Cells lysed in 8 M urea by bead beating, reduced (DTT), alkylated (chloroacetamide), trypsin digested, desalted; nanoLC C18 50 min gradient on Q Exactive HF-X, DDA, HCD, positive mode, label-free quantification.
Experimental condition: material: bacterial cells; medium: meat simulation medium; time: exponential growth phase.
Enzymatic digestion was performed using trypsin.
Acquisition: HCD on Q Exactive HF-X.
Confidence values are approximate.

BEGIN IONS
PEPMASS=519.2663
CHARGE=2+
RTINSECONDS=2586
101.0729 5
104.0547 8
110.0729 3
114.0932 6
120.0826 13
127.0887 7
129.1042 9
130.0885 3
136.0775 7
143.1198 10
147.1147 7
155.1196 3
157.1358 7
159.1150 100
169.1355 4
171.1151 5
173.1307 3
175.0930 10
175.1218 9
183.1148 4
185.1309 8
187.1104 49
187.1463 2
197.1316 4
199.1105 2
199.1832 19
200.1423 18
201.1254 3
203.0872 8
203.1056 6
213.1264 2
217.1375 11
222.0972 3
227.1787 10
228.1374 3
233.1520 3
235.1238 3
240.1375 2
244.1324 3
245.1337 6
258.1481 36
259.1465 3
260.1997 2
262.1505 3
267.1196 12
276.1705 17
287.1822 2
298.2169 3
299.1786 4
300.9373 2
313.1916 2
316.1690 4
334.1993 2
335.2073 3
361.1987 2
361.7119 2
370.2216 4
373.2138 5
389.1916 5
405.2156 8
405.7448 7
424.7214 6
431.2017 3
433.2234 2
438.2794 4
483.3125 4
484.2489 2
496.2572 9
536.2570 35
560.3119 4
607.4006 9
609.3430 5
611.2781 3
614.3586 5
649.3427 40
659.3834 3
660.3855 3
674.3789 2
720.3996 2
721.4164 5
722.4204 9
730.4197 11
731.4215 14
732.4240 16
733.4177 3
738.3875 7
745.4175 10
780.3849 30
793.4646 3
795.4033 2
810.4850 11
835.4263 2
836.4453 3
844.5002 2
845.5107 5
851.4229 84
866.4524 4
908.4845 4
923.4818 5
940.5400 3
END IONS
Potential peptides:
1. SVAMIMETR: 0.99
PTMs: none; Molecular formula: C42H76N12O14S2; Monoisotopic mass: 1036.5045 Da; Residues the ladder does not order: S1-V2
Explained peaks: 104.0547 -> Imm-M; 143.1198 -> internal VA-CO; 159.1150 -> a2; 171.1151 -> internal VA; 175.0930 -> internal AM-CO; 175.1218 -> y1; 187.1104 -> b2; 203.0872 -> internal AM; 240.1375 -> b3-H2O; 245.1337 -> internal MI; 258.1481 -> b3; 259.1465 -> y2-NH3; 276.1705 -> y2; 316.1690 -> y5-H2O^2; 389.1916 -> b4; 405.2156 -> y3; 536.2570 -> y4; 649.3427 -> y5; 780.3849 -> y6; 851.4229 -> y7